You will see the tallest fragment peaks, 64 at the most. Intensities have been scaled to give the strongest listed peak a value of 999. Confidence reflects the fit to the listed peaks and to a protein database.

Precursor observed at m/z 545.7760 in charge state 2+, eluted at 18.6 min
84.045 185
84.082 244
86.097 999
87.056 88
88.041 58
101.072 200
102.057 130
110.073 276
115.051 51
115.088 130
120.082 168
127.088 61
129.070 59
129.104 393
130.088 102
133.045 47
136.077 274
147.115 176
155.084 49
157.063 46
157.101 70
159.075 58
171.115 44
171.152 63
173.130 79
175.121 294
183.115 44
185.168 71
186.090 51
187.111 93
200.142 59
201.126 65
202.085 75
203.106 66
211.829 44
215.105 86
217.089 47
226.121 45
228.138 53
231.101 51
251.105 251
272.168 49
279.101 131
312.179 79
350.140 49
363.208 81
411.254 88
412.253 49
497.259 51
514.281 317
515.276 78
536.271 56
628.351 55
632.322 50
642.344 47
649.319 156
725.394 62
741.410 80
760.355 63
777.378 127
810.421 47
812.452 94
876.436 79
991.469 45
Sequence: VDVQNC(+57.02)ISR
Estimated confidence: 85%
Also possible: other 15%
Modifications: carbamidomethylation on C6 | Calculated mass: 1089.5237 Da | Source protein: Inositol 1,4,5-trisphosphate-gated calcium channel ITPR3 (ITPR3, Q14573) | Position in protein: 2663-2671 | Species: Homo sapiens | Observed mass: 1089.537 Da | Termini: one end was not made by the enzyme
Annotation:
84.045 185 Imm-Q-NH3
84.082 244 ?
86.097 999 Imm-L/I
87.056 88 Imm-N
88.041 58 Imm-D
101.072 200 Imm-Q
102.057 130 ?
110.073 276 ?
115.051 51 ?
115.088 130 ?
120.082 168 ?
127.088 61 ?
129.070 59 ?
129.104 393 ?
130.088 102 ?
133.045 47 Imm-C(cam)
136.077 274 ?
147.115 176 ?
155.084 49 ?
157.063 46 ?
157.101 70 ?
159.075 58 ?
171.115 44 ?
171.152 63 ?
173.130 79 ?
175.121 294 y1
183.115 44 ?
185.168 71 ?
186.090 51 ?
187.111 93 a2
200.142 59 ?
201.126 65 ?
202.085 75 ?
203.106 66 ?
211.829 44 ?
215.105 86 b2
217.089 47 ?
226.121 45 ?
228.138 53 ?
231.101 51 ?
251.105 251 ?
272.168 49 ?
279.101 131 ?
312.179 79 ?
350.140 49 ?
363.208 81 ?
411.254 88 ?
412.253 49 ?
497.259 51 ?
514.281 317 ?
515.276 78 ?
536.271 56 ?
628.351 55 ?
632.322 50 ?
642.344 47 ?
649.319 156 y5
725.394 62 ?
741.410 80 ?
760.355 63 y6-NH3
777.378 127 y6
810.421 47 ?
812.452 94 ?
876.436 79 y7
991.469 45 y8

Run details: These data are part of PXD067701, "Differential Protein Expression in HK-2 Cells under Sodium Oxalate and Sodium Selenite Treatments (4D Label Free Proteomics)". The origin of the sample is Homo sapiens. Sample conditions: strain: HK-2; material: cells. The protease here was trypsin. Precursors were fragmented using HCD; instrument: Q Exactive.